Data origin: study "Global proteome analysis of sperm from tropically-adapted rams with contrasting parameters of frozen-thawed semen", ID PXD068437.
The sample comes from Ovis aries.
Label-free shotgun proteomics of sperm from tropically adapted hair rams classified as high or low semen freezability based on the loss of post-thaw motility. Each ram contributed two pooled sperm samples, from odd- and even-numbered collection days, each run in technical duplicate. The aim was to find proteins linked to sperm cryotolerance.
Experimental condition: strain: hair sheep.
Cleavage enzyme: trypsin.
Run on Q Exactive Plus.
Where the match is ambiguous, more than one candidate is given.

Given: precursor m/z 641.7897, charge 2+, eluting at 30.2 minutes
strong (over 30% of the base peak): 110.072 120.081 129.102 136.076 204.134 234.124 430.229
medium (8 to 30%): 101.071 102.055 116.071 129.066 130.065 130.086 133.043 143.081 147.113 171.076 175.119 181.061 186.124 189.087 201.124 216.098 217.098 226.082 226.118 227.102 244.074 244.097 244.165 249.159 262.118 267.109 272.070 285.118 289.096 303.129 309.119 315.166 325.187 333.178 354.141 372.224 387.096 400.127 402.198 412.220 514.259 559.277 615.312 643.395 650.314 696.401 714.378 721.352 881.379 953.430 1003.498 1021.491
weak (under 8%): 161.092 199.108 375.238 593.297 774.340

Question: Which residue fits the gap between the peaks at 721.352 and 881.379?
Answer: The gap equals 160.027 and corresponds to cysteine (C) with carbamidomethylation, which has a residue mass of 160.031.

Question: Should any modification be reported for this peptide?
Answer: Yes. Modification(s): carbamidomethylation on C5.

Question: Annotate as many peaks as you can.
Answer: 102.055 imm. E, 129.102 y1-H2O, 130.086 y1-NH3, 133.043 imm. C(cam), 136.076 imm. Y, 147.113 y1, 161.092 a2, 171.076 b2-H2O, 186.124 y2-H2O, 189.087 b2, 204.134 y2, 285.118 b3-H2O, 289.096 internal C[Carbamidomethyl]AG, 303.129 b3, 315.166 y3-H2O, 333.178 y3, 402.198 b4, 412.220 y4-H2O, 430.229 y4, 593.297 y5, 650.314 y6, 721.352 y7, 881.379 y8

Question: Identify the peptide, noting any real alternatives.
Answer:
#1 STNVC[Carbamidomethyl]AGYPEGK (99%)
Likely also present: NFGSYVTHETK (2+, m/z 641.81): 262.118 b2, 514.259 y4, 615.312 y5, 714.378 y6, 1021.491 y9